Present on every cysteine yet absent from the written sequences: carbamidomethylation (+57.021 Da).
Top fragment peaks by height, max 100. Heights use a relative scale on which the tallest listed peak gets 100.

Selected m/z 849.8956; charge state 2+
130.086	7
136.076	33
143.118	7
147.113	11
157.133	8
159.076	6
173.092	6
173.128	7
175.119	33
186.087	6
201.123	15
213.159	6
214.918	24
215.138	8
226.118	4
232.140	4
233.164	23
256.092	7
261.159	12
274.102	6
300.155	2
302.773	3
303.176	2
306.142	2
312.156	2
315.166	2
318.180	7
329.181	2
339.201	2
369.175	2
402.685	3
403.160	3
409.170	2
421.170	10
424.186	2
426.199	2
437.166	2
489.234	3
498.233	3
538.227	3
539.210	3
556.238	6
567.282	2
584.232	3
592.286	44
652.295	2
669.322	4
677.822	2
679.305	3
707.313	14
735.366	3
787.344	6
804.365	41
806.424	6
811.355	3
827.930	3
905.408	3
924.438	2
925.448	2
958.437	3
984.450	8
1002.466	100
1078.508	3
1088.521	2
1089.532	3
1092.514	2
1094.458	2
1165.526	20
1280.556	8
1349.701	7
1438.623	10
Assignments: y1 +R (175.12) | y5 (592.29) | y6 +D (707.31) | y7 +P (804.37) | y7(2+) (402.69) | y8 +T (905.41) | y9 +P (1002.47) | y10 +Y (1165.53) | y11 +D (1280.56) | y13 +GT (1438.62) | b2 +IF (261.16) | b3 +G (318.18) | y7-NH3 (787.34) | y9-H2O (984.45) | b6-H2O (679.31) | a2 (233.16) | internal GT (159.08) | internal GTD-H2O (256.09) | internal GTD (274.10) | internal FGT (306.14) | internal FGTD (421.17) | internal GTDY (437.17) | immonium Y (136.08)
Call: IFGTDYPTPDGTCVR, probability 99%
Mods: only the fixed ones | Elemental formula: C74H111N19O25S | Share of listed intensity explained: 65% | Bonds covered: 10 of 14

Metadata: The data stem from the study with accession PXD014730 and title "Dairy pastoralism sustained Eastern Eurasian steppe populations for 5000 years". Ancient dental calculus from individuals at archaeological sites in the Eastern Eurasian steppe was analysed by shotgun proteomics to detect dietary milk proteins. The aim was to date the onset of ruminant and horse dairying across about 5000 years. Conditions of this sample: organism: Homo sapiens (ancient); material: dental calculus; extract: demineralized, SP3 protein extraction. Proteins were digested with trypsin. Recorded on Q Exactive.